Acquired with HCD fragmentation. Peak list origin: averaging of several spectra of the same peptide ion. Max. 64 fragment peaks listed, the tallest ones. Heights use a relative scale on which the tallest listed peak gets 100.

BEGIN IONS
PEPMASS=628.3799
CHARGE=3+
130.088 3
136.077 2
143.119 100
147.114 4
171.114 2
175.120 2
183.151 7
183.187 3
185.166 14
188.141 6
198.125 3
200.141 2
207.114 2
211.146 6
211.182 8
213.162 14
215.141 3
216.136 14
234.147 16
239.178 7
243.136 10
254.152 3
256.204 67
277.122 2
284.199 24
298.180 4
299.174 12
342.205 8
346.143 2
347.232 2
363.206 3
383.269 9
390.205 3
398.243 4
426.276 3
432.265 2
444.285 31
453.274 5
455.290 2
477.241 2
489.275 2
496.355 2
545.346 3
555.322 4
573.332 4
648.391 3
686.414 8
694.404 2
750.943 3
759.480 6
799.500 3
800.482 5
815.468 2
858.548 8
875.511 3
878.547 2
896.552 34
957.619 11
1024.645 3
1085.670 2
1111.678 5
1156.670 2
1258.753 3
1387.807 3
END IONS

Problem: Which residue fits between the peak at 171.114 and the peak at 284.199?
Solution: The residue mass of leucine or isoleucine (L/I) is 113.084, which matches the gap of 113.085.

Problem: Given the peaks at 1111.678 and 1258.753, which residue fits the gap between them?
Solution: Gap: 147.075 | Match: phenylalanine (F) | Residue mass: 147.068

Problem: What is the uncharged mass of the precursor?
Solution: By the relation M = (m/z − 1.00728) × 3, M is 1882.118 Da.

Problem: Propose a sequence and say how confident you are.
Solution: {"(+57.02)-LLVLEFSKPIIEPLSK": 0.99}

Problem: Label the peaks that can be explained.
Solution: 130.09 -> y1-17 | 143.12 -> a1 | 147.11 -> y1 | 171.11 -> b1 | 183.15 -> internal-PI-28 | 185.17 -> internal-LV-28 | 211.15 -> internal-PI | 213.16 -> internal-LV | 215.14 -> internal-LE-28 | 216.14 -> y2-18 | 234.15 -> y2 | 243.14 -> internal-LE | 256.20 -> a2 | 277.12 -> internal-EF | 284.20 -> b2 | 298.18 -> internal-PLS | 342.21 -> internal-VLE | 347.23 -> y3 | 363.21 -> internal-FSK | 383.27 -> b3 | 390.21 -> internal-LEF | 426.28 -> y4-18 | 444.29 -> y4 | 453.27 -> internal-PIIE | 455.29 -> internal-LVLE | 477.24 -> internal-LEFS | 489.28 -> internal-VLEF | 496.36 -> b4 | 555.32 -> y5-18 | 573.33 -> y5 | 686.41 -> y6 | 694.40 -> y12(2+) | 750.94 -> y13(2+) | 799.50 -> y7 | 800.48 -> y14(2+) | 878.55 -> y8-18 | 896.55 -> y8 | 1024.65 -> y9 | 1111.68 -> y10 | 1258.75 -> y11 | 1387.81 -> y12

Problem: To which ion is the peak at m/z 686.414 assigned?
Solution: m/z: 686.414 | Ion: y6 | Description: the last 6 residues (IEPLSK), charge 1+

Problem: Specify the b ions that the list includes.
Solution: b1, b2, b3 and b4.